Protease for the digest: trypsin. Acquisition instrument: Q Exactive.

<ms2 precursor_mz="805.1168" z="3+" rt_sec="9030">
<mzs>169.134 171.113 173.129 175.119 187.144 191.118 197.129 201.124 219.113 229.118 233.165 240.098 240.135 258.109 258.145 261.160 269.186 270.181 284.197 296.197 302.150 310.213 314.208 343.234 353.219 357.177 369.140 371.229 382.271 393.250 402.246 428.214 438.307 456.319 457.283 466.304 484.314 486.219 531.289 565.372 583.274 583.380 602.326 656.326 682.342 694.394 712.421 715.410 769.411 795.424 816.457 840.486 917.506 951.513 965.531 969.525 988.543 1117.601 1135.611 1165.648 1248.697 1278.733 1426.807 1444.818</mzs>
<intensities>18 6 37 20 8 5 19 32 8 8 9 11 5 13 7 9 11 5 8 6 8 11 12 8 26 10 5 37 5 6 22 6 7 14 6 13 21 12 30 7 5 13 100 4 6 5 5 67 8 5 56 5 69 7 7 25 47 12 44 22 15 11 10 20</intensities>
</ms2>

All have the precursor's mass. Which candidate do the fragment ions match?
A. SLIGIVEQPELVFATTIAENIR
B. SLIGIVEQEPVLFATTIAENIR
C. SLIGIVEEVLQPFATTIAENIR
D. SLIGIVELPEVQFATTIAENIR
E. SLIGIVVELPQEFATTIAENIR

B - SLIGIVEQEPVLFATTIAENIR. b and y ions that find a matching peak: 18 for A, 21 for B, 17 for C, 17 for D and 16 for E.

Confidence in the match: very strong
Fragment annotation: y1 = 175.119, y3 = 402.246, y4 = 531.289, y5 = 602.326, y6 = 715.410, y7 = 816.457, y8 = 917.506, y9 = 988.543, y10 = 1135.611, y11 = 1248.697, y13 = 1444.818, b2 = 201.124, b3 = 314.208, b4 = 371.229, b5 = 484.314, b6 = 583.380, b7 = 712.421, b8 = 840.486, b9 = 969.525, b11 = 1165.648, b12 = 1278.733, y10-H2O = 1117.601, y13-H2O = 1426.807, b3-H2O = 296.197, b4-H2O = 353.219, b5-H2O = 466.304, b6-H2O = 565.372, b9-H2O = 951.513, a2 = 173.129, a4 = 343.234, a5 = 456.319, int. PV-CO = 169.134, int. IG = 171.113, int. FA-CO = 191.118, int. PV = 197.129, int. FA = 219.113, int. VE = 229.118, int. LF-CO = 233.165, int. EQ-H2O = 240.098, int. EQ = 258.109, int. LF = 261.160, int. GIV = 270.181, int. LIG = 284.197, int. PVL = 310.213, int. VEQ = 357.177, int. IAEN = 428.214, int. PVLF = 457.283, int. VEQE = 486.219